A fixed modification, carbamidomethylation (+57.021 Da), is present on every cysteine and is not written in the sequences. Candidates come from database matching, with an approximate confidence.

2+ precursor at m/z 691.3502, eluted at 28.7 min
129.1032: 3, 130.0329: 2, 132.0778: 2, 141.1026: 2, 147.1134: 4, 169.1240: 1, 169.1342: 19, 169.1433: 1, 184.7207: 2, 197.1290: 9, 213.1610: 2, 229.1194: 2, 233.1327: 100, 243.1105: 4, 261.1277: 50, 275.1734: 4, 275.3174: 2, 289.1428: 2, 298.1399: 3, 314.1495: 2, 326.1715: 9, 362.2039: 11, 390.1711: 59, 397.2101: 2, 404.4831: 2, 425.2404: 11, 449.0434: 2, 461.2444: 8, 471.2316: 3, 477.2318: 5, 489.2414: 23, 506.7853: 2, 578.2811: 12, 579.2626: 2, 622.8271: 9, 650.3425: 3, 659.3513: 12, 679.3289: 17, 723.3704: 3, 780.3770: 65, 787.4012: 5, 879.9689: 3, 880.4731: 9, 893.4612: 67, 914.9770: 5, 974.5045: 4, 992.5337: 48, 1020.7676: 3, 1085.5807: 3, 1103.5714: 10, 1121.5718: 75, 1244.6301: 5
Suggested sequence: M(+15.99)IEVLTTTDSQK
Match probability: 99%
Mods: oxidation on M1
Molecular formula: C57H100N14O23S
Theoretical neutral mass: 1380.6806 Da
Precursor mass error: +3.8 ppm
Protein: Cyclin-G1 (CCNG1, P51959)
Residues: 1-12
Organism: Homo sapiens
Residues the ladder does not order: M1-I2
Fragment assignments: 129.1032 is y1-H2O | 147.1134 is y1 | 197.1290 is b2-CH4SO | 213.1610 is int(VL) | 229.1194 is int(EV) | 233.1327 is a2 | 261.1277 is b2 | 275.1734 is y2 | 326.1715 is b3-CH4SO | 362.2039 is y3 | 390.1711 is b3 | 425.2404 is b4-CH4SO | 461.2444 is a4 | 471.2316 is b4-H2O | 477.2318 is y4 | 489.2414 is b4 | 578.2811 is y5 | 659.3513 is prec-CH4SO++ | 679.3289 is y6 | 780.3770 is y7 | 893.4612 is y8 | 992.5337 is y9 | 1103.5714 is y10-H2O | 1121.5718 is y10

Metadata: This sample is of Homo sapiens origin. Enzyme used for proteolysis: trypsin. Fragmentation = HCD.